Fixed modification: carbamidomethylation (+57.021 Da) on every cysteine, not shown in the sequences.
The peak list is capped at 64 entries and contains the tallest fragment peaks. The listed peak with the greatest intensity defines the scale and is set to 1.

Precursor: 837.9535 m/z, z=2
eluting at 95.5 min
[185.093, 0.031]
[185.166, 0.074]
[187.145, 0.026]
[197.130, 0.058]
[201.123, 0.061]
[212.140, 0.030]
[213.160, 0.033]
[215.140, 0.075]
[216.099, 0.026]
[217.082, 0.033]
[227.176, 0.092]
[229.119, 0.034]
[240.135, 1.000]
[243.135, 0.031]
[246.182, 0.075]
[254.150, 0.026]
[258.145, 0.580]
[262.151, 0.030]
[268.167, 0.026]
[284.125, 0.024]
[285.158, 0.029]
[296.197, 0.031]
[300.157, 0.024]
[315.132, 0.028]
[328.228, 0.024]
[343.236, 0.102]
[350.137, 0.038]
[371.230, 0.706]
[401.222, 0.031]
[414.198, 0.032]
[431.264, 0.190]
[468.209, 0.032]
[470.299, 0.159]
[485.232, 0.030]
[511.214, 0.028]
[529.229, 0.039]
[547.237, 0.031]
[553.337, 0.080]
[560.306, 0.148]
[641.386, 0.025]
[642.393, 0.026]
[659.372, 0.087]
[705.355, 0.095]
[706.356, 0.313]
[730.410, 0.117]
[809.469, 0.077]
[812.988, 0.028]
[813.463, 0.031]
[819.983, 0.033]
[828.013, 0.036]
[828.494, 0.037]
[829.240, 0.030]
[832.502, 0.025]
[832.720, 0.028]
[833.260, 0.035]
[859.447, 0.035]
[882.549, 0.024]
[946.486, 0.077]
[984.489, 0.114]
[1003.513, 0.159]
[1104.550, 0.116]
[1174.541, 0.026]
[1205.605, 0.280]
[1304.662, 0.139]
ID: (carb)-TLLVTTGSEAVENAVK (90%)
Modifications: carbamylation on the N-terminus; Formula: C71H123N19O27; Precursor mass error: +5.3 ppm; Matched intensity: 73%; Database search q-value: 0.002; Residues the ladder does not order: T1-L2, N13-A14, V15-K16
Annotation: 240.135 = b2-H2O; 371.230 = b3; 258.145 = b2; 1205.605 = y12; 431.264 = y4; 1003.513 = y10; 470.299 = b4; 560.306 = y5; 1304.662 = y13; 730.410 = y7; 1104.550 = y11; 343.236 = a3; 227.176 = int(LL); 659.372 = y6; 553.337 = b5-H2O; 946.486 = y9; 246.182 = y2; 185.166 = int(LV-CO); 201.123 = int(VT); 859.447 = y8; 229.119 = int(VE); 213.160 = int(LV); 217.082 = int(SE); 414.198 = int(AVEN); 285.158 = int(NAV); 315.132 = int(ENA); 300.157 = int(EAV)

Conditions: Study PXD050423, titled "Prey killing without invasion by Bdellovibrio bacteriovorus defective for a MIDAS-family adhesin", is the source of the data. The digestion used trypsin. Spectra from Q Exactive, fragmentation method HCD.